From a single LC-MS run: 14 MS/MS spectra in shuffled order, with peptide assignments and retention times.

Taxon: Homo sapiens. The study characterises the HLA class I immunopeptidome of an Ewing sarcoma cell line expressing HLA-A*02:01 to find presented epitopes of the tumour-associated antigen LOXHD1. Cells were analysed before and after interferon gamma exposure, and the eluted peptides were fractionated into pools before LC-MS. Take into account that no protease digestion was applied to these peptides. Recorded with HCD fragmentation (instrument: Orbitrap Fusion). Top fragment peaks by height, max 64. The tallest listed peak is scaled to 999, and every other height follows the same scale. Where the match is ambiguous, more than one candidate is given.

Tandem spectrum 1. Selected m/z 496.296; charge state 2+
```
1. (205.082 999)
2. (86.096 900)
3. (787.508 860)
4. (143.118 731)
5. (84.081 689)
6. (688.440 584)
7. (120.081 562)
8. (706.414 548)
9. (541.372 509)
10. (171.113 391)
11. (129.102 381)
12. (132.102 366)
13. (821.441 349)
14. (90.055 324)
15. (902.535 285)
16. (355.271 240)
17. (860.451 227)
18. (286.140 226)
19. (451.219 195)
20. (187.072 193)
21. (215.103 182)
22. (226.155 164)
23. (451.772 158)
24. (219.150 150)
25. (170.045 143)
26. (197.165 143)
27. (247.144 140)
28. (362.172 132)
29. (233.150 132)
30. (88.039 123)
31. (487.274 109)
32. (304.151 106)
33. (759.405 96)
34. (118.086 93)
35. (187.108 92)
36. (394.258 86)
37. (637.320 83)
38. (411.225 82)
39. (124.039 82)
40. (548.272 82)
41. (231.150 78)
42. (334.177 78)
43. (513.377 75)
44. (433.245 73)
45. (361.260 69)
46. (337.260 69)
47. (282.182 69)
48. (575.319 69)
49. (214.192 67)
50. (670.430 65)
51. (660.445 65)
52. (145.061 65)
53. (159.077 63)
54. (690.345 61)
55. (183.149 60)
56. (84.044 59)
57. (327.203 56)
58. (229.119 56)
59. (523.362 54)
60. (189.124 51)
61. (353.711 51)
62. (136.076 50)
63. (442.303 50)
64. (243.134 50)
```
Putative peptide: KIISVFVDA
Probability correct: 99%
Lower-ranked matches: -
Ion assignments: y1 = 90.055, y2 = 205.082, y3 = 304.151, y4 = 451.219, y6 = 637.320, b3 = 355.271, b4 = 442.303, b5 = 541.372, b6 = 688.440, b7 = 787.508, b7++ = 394.258, b8 = 902.535, b8++ = 451.772, y2-H2O = 187.072, y3-H2O = 286.140, b3-H2O = 337.260, b5-H2O = 523.362, b6-H2O = 670.430, a2 = 214.192, a5 = 513.377, a6 = 660.445, internal SV = 187.108, internal VD = 215.103, internal VF-CO = 219.150, internal VF = 247.144, internal SVF = 334.177, internal FVD = 362.172, internal SVFV = 433.245, imm K-NH3 = 84.081, imm L/I = 86.096, imm D = 88.039, imm F = 120.081
Recorded at 72.0 min

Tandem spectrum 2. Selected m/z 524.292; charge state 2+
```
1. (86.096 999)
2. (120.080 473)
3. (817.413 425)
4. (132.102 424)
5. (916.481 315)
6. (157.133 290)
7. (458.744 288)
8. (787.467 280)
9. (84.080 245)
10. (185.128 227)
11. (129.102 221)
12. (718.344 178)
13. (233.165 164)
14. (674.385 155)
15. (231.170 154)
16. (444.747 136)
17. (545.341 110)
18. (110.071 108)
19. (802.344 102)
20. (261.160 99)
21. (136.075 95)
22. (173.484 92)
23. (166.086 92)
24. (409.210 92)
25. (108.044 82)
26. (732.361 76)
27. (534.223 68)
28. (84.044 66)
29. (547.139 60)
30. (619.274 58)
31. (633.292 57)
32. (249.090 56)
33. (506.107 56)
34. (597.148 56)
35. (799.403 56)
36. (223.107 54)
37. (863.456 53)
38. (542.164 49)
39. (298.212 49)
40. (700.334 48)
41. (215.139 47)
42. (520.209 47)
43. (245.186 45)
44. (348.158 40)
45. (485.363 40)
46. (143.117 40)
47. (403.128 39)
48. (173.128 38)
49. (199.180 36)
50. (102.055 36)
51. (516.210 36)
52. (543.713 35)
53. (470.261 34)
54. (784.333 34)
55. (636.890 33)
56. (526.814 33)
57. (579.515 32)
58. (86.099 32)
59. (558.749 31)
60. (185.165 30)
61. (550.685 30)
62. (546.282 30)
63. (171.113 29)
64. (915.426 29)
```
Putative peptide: ALLGDTM(ox)VVL
Probability correct: 99%
Lower-ranked matches: -
Ion assignments: y1 = 132.102, y2 = 231.170, y8 = 863.456, b2 = 185.128, b3 = 298.212, b5 = 470.261, b7 = 718.344, b8 = 817.413, b9 = 916.481, y7-H2O = 732.361, b7-H2O = 700.334, b8-H2O = 799.403, a2 = 157.133, internal LG-CO = 143.117, internal LG = 171.113, internal TM(ox) = 249.090, internal TM(ox)V = 348.158, imm L/I = 86.096
Recorded at 91.1 min

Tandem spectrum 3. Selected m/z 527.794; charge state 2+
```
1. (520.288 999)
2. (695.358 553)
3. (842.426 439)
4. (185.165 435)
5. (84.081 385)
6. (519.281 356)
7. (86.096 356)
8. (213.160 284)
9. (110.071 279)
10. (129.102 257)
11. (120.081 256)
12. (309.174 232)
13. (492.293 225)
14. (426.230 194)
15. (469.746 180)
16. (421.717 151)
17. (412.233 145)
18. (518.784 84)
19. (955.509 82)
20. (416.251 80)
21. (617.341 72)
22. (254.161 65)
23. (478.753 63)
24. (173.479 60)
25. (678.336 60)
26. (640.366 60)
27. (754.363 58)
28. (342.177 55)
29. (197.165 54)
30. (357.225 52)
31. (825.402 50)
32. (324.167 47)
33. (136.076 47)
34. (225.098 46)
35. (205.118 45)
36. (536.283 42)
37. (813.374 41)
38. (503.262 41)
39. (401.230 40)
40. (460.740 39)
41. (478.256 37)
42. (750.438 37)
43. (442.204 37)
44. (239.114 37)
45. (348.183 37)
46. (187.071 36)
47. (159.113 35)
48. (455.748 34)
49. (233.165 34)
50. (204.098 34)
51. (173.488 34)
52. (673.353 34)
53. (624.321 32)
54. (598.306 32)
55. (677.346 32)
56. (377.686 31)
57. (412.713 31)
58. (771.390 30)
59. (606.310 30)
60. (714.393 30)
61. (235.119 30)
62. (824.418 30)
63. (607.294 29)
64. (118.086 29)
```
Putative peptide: VLFPRHTNA
Probability correct: 99%
Lower-ranked matches: -
Ion assignments: y2 = 204.098, y4 = 442.204, y5 = 598.306, y6 = 695.358, y6++ = 348.183, y7 = 842.426, y7++ = 421.717, y8 = 955.509, y8++ = 478.256, b2 = 213.160, b6 = 750.438, y2-NH3 = 187.071, y6-H2O = 677.346, y6-NH3 = 678.336, y7-H2O = 824.418, y7-NH3 = 825.402, y7-H2O++ = 412.713, y8-NH3++ = 469.746, a2 = 185.165, parent-H2O++ = 518.784, parent-NH3++ = 519.281, internal HT = 239.114, internal PR = 254.161, internal FPR = 401.230, internal PRHTN = 606.310, imm L/I = 86.096, imm H = 110.071, imm F = 120.081
Probable co-eluting peptide: RLSYPPHSV/2 at m/z 528.29, with y1 = 118.086, y2 = 205.118, y3 = 342.177, b3 = 357.225, b4 = 520.288, y5 = 536.283, b5 = 617.341, b6 = 714.393
Recorded at 34.2 min

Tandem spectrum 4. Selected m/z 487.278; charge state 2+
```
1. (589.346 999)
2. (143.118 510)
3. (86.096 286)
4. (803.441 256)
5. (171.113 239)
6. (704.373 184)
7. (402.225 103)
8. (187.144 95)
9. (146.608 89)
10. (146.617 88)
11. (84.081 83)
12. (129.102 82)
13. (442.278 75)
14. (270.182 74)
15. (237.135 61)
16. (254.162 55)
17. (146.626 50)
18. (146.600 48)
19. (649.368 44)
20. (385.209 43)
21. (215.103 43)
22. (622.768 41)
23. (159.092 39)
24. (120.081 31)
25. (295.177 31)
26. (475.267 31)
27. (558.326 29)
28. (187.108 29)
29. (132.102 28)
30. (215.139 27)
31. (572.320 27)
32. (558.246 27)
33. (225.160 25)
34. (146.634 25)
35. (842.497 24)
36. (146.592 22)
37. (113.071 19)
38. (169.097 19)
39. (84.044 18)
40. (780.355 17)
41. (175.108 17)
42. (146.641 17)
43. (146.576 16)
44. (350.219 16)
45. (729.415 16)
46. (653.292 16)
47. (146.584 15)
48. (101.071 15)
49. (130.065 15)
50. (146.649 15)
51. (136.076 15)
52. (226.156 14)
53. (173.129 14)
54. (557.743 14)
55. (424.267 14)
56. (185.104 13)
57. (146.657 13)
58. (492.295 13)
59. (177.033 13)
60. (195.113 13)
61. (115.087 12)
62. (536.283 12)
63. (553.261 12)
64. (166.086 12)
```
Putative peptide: GIVDPRLGF
Probability correct: 99%
Lower-ranked matches: -
Ion assignments: y1 = 166.086, y4 = 492.295, y5 = 589.346, y5++ = 295.177, y6 = 704.373, y7 = 803.441, y7++ = 402.225, b2 = 171.113, b3 = 270.182, b4 = 385.209, y4-NH3 = 475.267, y5-NH3 = 572.320, a2 = 143.118, internal VD-CO = 187.108, internal VD = 215.103, internal PR = 254.162, internal PRLG = 424.267, imm L/I = 86.096, imm F = 120.081
Recorded at 74.4 min

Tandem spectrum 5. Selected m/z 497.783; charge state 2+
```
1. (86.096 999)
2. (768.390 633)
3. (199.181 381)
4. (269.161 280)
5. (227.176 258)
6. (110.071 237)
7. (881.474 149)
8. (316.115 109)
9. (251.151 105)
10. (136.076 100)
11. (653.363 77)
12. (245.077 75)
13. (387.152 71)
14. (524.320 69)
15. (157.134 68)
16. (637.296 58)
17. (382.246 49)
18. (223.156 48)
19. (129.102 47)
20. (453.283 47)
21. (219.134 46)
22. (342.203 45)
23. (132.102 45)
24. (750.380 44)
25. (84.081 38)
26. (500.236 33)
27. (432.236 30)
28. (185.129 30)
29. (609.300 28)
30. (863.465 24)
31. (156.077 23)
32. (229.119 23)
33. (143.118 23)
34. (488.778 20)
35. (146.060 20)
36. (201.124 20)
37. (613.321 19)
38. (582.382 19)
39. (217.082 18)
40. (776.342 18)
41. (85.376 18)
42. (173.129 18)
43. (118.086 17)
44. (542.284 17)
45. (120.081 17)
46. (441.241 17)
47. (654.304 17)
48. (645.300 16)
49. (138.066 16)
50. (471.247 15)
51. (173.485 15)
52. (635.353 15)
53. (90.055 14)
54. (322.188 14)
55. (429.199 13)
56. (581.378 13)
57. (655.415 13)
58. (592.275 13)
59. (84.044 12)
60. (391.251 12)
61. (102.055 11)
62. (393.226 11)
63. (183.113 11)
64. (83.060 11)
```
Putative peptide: ILDEAALHL
Probability correct: 99%
Lower-ranked matches: -
Ion assignments: y1 = 132.102, y2 = 269.161, y3 = 382.246, y4 = 453.283, y5 = 524.320, y6 = 653.363, y7 = 768.390, y8 = 881.474, y8++ = 441.241, b2 = 227.176, b3 = 342.203, b4 = 471.247, b5 = 542.284, b6 = 613.321, b8 = 863.465, b8++ = 432.236, y2-H2O = 251.151, y6-H2O = 635.353, y7-H2O = 750.380, a2 = 199.181, parent-H2O++ = 488.778, internal AL-CO = 157.134, internal AL = 185.129, internal LD-CO = 201.124, internal DE-CO = 217.082, internal LD = 229.119, internal DE = 245.077, internal DEA = 316.115, internal ALH = 322.188, internal DEAA = 387.152, internal AALH = 393.226, internal LDEA = 429.199, imm E-H2O = 84.044, imm L/I = 86.096, imm E = 102.055, imm H = 110.071
Recorded at 72.3 min

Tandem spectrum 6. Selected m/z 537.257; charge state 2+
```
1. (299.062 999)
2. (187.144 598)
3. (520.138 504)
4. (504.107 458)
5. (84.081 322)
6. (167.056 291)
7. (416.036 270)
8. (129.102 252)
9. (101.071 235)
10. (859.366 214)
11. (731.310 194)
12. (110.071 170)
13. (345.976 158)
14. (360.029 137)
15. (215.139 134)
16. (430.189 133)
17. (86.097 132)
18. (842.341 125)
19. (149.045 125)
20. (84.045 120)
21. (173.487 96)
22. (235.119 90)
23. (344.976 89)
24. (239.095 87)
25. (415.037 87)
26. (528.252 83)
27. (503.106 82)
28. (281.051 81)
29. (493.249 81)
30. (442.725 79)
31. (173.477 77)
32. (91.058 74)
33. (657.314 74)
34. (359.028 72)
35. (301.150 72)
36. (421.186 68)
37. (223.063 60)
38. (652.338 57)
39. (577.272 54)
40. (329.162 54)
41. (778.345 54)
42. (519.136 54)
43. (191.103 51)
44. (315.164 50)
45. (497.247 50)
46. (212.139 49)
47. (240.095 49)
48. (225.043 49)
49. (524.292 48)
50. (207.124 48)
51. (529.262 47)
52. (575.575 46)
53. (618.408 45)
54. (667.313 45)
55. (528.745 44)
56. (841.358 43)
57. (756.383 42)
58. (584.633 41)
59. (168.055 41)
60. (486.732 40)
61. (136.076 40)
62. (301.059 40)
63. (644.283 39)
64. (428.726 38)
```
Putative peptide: TLQSM(ox)NNHL
Probability correct: 99%
Lower-ranked matches: -
Ion assignments: y4 = 497.247, y5 = 644.283, y6 = 731.310, y7 = 859.366, y7++ = 430.189, y8++ = 486.732, b2 = 215.139, b5 = 577.272, y6-CH4SO = 667.313, y7-H2O = 841.358, y7-NH3 = 842.341, y7-H2O++ = 421.186, a2 = 187.144, parent-H2O++ = 528.252, parent-NH3++ = 528.745, imm Q-NH3 = 84.045, imm L/I = 86.097, imm Q = 101.071, imm H = 110.071
Recorded at 27.7 min

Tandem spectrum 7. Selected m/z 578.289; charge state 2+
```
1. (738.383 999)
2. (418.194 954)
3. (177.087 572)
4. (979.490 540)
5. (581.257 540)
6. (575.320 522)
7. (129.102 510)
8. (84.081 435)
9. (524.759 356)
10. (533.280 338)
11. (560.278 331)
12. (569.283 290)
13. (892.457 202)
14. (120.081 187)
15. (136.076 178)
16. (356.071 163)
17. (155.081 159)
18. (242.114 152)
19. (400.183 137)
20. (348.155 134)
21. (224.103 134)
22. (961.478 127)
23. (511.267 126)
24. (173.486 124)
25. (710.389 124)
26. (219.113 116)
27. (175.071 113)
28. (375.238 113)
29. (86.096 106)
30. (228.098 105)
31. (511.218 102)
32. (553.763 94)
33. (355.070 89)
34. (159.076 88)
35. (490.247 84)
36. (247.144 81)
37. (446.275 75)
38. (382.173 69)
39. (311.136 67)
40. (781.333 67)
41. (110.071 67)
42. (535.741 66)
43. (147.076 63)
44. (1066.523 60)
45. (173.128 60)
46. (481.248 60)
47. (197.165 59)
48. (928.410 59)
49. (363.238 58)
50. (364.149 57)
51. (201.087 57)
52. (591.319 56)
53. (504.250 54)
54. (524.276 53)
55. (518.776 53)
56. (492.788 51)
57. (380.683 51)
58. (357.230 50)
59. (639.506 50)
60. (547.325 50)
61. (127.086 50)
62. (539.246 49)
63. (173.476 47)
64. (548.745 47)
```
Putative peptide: KVFAEYPGSSA
Probability correct: 99%
Lower-ranked matches: -
Ion assignments: y2 = 177.087, y5 = 418.194, y6 = 581.257, y8 = 781.333, y9 = 928.410, b3 = 375.238, b4 = 446.275, b5 = 575.320, b6 = 738.383, b8 = 892.457, b9 = 979.490, b9++ = 490.247, b10 = 1066.523, y2-H2O = 159.076, y5-H2O = 400.183, b3-H2O = 357.230, b9-H2O = 961.478, b9-H2O++ = 481.248, b10-H2O++ = 524.759, a5 = 547.325, a6 = 710.389, parent-H2O++ = 569.283, internal PG-CO = 127.086, internal SS-CO = 147.076, internal PG = 155.081, internal SS = 175.071, internal AE = 201.087, internal FA = 219.113, internal PGS-H2O = 224.103, internal PGS = 242.114, internal VF = 247.144, internal FAE = 348.155, internal AEY = 364.149, internal FAEY = 511.218, imm K-NH3 = 84.081, imm F = 120.081, imm Y = 136.076
Recorded at 45.8 min

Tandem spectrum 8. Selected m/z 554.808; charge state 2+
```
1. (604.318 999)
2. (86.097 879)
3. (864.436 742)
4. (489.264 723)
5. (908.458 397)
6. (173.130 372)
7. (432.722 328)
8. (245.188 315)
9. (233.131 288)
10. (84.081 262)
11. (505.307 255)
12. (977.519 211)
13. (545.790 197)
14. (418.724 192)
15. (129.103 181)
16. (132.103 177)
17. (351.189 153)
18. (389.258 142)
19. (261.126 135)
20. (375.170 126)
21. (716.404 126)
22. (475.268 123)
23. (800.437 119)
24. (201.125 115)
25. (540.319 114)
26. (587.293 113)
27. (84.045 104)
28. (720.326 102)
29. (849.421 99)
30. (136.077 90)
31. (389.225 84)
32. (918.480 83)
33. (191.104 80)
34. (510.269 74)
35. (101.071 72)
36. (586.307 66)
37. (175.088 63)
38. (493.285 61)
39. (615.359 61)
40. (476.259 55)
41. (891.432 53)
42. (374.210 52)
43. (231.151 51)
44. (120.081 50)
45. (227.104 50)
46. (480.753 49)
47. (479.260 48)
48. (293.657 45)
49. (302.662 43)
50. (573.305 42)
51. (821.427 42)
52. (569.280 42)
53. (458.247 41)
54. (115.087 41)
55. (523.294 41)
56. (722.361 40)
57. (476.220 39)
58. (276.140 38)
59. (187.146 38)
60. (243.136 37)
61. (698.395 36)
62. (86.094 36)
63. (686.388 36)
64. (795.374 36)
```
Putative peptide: KM(ox)LSQPYLL
Probability correct: 99%
Lower-ranked matches: -
Ion assignments: y1 = 132.103, y2 = 245.188, y4 = 505.307, b2 = 276.140, b3 = 389.225, b4 = 476.259, b5 = 604.318, b5++ = 302.662, b6++ = 351.189, b7 = 864.436, b7++ = 432.722, b8 = 977.519, b8++ = 489.264, b4-H2O = 458.247, b5-CH4SO = 540.319, b5-H2O = 586.307, b5-NH3 = 587.293, b5-H2O++ = 293.657, b7-CH4SO = 800.437, b8-NH3++ = 480.753, internal LS-CO = 173.130, internal LS = 201.125, internal PY-CO = 233.131, internal PY = 261.126, internal PYL = 374.210, internal M(ox)LSQ = 476.220, imm Q-NH3 = 84.045, imm K-NH3 = 84.081, imm L/I = 86.097, imm Q = 101.071, imm Y = 136.077
Recorded at 60.4 min

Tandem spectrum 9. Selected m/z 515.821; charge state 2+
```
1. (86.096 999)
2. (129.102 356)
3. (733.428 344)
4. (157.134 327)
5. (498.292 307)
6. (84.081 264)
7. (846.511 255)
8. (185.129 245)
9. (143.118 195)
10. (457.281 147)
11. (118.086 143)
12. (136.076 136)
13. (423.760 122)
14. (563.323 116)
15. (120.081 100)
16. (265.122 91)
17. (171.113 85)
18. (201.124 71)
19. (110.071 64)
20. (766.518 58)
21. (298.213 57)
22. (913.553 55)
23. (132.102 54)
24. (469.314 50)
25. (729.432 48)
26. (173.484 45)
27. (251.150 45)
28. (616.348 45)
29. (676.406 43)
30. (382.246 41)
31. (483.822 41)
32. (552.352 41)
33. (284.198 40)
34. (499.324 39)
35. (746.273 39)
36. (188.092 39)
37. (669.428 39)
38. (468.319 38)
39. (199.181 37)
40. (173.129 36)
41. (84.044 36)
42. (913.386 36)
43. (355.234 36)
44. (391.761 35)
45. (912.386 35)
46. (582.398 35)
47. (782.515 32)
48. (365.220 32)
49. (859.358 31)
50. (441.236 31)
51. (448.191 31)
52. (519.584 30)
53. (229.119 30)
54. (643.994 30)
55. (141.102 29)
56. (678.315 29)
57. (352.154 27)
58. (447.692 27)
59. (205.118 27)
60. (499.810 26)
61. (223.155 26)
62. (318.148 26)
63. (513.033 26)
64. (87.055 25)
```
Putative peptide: ALIGIKGLM(ox)V
Probability correct: 99%
Lower-ranked matches: -
Ion assignments: y1 = 118.086, y2 = 265.122, y5 = 563.323, y6 = 676.406, y7 = 733.428, y8 = 846.511, y8++ = 423.760, b2 = 185.129, b3 = 298.213, b4 = 355.234, b5 = 468.319, b8 = 766.518, b9 = 913.553, b9++ = 457.281, y2-CH4SO = 201.124, y5-CH4SO = 499.324, y7-CH4SO = 669.428, y8-CH4SO = 782.515, y8-CH4SO++ = 391.761, a2 = 157.134, parent-CH4SO++ = 483.822, internal IG-CO = 143.118, internal IG = 171.113, internal LIG = 284.198, internal GLM(ox) = 318.148, imm K-NH3 = 84.081, imm L/I = 86.096
Recorded at 77.1 min

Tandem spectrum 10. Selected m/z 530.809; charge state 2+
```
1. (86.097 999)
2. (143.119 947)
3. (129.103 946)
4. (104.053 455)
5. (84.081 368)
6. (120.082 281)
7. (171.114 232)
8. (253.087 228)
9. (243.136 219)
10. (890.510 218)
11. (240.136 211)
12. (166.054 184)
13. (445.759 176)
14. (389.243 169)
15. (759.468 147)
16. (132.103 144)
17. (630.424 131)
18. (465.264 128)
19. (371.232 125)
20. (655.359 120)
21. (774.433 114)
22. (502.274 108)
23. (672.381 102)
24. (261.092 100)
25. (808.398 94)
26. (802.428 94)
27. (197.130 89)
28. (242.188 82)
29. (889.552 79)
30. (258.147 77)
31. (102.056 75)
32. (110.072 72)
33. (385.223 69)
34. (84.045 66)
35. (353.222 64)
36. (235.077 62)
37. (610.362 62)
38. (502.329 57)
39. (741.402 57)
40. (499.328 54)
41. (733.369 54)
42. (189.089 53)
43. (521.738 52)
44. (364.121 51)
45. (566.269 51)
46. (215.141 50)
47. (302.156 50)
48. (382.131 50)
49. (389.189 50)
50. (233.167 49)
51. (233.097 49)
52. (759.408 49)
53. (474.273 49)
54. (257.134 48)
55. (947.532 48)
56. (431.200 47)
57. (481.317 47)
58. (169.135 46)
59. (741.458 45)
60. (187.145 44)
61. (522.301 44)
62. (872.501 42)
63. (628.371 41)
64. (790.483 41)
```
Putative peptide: GLMEKIKEL
Probability correct: 99%
Lower-ranked matches: -
Ion assignments: y1 = 132.103, y3 = 389.243, y4 = 502.329, y5 = 630.424, y6 = 759.468, y7 = 890.510, y7++ = 445.759, b2 = 171.114, b3 = 302.156, b4 = 431.200, b6 = 672.381, b8++ = 465.264, y2-H2O = 243.136, y3-H2O = 371.232, y6-H2O = 741.458, y7-H2O = 872.501, b6-NH3 = 655.359, a2 = 143.119, parent-NH3++ = 522.301, internal ME-CO = 233.097, internal EK-H2O = 240.136, internal KI = 242.188, internal EK = 258.147, internal ME = 261.092, internal MEK = 389.189, internal EKIK = 499.328, internal LMEK = 502.274, imm E-H2O = 84.045, imm K-NH3 = 84.081, imm L/I = 86.097, imm E = 102.056, imm M = 104.053
Recorded at 63.4 min

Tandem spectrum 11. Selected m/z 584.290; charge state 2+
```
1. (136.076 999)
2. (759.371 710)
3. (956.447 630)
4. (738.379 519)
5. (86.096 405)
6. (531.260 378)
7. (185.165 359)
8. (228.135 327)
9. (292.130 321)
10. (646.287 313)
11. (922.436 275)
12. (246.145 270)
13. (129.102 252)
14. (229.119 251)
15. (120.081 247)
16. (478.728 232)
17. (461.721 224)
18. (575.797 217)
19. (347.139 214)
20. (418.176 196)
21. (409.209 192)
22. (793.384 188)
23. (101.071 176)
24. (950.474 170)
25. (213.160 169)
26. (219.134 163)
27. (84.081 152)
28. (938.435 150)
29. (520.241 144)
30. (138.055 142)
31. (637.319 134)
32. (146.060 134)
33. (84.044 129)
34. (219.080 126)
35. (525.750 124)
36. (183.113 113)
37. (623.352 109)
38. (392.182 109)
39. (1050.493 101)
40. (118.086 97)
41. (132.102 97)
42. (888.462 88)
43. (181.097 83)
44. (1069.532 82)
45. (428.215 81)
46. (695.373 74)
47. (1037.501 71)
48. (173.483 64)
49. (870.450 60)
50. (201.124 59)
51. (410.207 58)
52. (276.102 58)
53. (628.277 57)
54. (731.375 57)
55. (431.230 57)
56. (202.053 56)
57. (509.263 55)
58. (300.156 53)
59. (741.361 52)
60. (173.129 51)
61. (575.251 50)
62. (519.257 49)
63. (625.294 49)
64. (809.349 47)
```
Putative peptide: AM(ox)QALDIYQV
Probability correct: 99%
Lower-ranked matches: -
Ion assignments: y1 = 118.086, y2 = 246.145, y3 = 409.209, y5 = 637.319, b2 = 219.080, b3 = 347.139, b4 = 418.176, b5 = 531.260, b6 = 646.287, b7 = 759.371, b8 = 922.436, b9 = 1050.493, y2-H2O = 228.135, y2-NH3 = 229.119, y3-NH3 = 392.182, b6-H2O = 628.277, b7-CH4SO = 695.373, b7-H2O = 741.361, a7 = 731.375, internal M(ox)Q = 276.102, internal YQ = 292.130, internal ALD = 300.156, internal QALD = 428.215, internal DIYQ = 520.241, imm Q-NH3 = 84.044, imm L/I = 86.096, imm Q = 101.071, imm Y = 136.076
Recorded at 76.5 min

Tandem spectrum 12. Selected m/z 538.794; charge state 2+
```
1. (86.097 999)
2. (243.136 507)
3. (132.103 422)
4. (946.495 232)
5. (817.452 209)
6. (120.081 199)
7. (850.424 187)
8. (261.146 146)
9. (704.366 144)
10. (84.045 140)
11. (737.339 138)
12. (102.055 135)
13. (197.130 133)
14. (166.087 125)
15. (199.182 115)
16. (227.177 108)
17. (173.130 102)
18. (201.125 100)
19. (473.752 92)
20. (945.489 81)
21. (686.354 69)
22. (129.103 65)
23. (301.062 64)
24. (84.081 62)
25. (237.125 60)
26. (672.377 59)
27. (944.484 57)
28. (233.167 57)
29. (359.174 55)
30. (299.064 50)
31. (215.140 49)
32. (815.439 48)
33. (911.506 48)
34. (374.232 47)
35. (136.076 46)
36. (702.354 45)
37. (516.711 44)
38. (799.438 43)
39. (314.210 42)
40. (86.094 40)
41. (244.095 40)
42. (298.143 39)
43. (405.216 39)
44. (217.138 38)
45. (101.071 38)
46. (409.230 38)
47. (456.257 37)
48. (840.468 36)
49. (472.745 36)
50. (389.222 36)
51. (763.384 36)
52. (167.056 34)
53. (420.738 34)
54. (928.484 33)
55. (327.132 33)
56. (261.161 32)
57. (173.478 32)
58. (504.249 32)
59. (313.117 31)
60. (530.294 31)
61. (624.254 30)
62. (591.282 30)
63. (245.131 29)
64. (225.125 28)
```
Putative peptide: TVLPFNPAAF
Probability correct: 99%
Lower-ranked matches: -
Ion assignments: y1 = 166.087, y2 = 237.125, y4 = 405.216, y7 = 763.384, b2 = 201.125, b3 = 314.210, b6 = 672.377, b8 = 840.468, b9 = 911.506, a2 = 173.130, internal PFN = 359.174, imm L/I = 86.097, imm F = 120.081
Probable co-eluting peptide: FLQDLSLEL/2 at m/z 539.30, with y1 = 132.103, y2 = 261.146, b2 = 261.161, y3 = 374.232, b3 = 389.222, b4 = 504.249, b6 = 704.366, b7 = 817.452, b8 = 946.495
Recorded at 103.6 min

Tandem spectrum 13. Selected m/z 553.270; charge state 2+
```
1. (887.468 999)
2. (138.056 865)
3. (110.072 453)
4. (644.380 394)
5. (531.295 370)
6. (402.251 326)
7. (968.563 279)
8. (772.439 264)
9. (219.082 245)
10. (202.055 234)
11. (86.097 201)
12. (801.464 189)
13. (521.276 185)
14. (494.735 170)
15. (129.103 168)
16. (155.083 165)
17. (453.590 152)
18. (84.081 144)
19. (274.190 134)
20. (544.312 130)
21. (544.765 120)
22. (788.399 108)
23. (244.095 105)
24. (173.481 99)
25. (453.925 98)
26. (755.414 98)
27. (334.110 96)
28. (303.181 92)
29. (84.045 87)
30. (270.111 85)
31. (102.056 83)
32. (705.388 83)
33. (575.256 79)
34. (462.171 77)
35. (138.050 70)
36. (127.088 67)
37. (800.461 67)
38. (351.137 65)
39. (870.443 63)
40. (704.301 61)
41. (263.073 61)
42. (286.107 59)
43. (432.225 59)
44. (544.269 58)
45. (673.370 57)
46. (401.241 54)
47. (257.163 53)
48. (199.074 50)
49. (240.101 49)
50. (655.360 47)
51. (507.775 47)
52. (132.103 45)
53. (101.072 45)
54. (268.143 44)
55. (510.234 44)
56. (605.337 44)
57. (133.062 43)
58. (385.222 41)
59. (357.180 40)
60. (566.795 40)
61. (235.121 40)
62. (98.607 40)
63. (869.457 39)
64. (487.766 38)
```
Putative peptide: AM(ox)DQLEQRV
Probability correct: 99%
Lower-ranked matches: -
Ion assignments: y2 = 274.190, y3 = 402.251, y4 = 531.295, y5 = 644.380, y6 = 772.439, y7 = 887.468, b2 = 219.082, b3 = 334.110, b4 = 462.171, b5 = 575.256, b6 = 704.301, b8++ = 494.735, y2-NH3 = 257.163, y3-NH3 = 385.222, y6-NH3 = 755.414, y7-H2O = 869.457, y7-NH3 = 870.443, b2-CH4SO = 155.083, b3-CH4SO = 270.111, parent-CH4SO++ = 521.276, parent-H2O++ = 544.269, parent-NH3++ = 544.765, internal DQ = 244.095, internal M(ox)D = 263.073, internal DQL = 357.180, imm E-H2O = 84.045, imm L/I = 86.097, imm Q = 101.072, imm E = 102.056
Recorded at 32.9 min

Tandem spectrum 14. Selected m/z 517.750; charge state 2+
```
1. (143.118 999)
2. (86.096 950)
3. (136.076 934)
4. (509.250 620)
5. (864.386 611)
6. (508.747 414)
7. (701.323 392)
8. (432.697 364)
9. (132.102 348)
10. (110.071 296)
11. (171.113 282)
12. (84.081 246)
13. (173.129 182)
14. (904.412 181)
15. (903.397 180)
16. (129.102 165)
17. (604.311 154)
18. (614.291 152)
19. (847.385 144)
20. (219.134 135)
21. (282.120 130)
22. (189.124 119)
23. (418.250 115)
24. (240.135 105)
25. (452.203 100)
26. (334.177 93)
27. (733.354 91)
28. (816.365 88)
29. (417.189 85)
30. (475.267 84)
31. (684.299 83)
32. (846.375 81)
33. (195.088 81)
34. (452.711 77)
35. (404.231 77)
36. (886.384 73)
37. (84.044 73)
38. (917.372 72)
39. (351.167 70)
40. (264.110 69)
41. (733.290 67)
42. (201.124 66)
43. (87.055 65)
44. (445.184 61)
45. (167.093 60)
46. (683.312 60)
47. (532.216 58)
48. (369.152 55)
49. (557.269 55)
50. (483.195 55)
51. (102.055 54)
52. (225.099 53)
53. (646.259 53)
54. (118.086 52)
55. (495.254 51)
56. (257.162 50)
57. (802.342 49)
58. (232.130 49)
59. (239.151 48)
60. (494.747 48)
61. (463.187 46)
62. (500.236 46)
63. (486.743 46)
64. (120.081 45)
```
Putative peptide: GLYSGHSNSL
Probability correct: 99%
Lower-ranked matches: -
Ion assignments: y1 = 132.102, y2 = 219.134, y5 = 557.269, y6 = 614.291, y7 = 701.323, y7++ = 351.167, y8 = 864.386, y8++ = 432.697, b2 = 171.113, b3 = 334.177, b8 = 816.365, b9 = 903.397, b9++ = 452.203, y2-H2O = 201.124, y7-H2O = 683.312, y8-H2O = 846.375, a2 = 143.118, parent-H2O++ = 508.747, internal GH-CO = 167.093, internal GH = 195.088, internal HS = 225.099, internal SGH-H2O = 264.110, internal SGH = 282.120, internal SGHS = 369.152, internal YSGH = 445.184, imm L/I = 86.096, imm N = 87.055, imm H = 110.071, imm Y = 136.076
Probable co-eluting peptide: KQFAEENGL/2 at m/z 518.26, with y2 = 189.124, b2 = 257.162, b3 = 404.231, b4 = 475.267, b5 = 604.311, b6 = 733.354, b8 = 904.412
Recorded at 38.1 min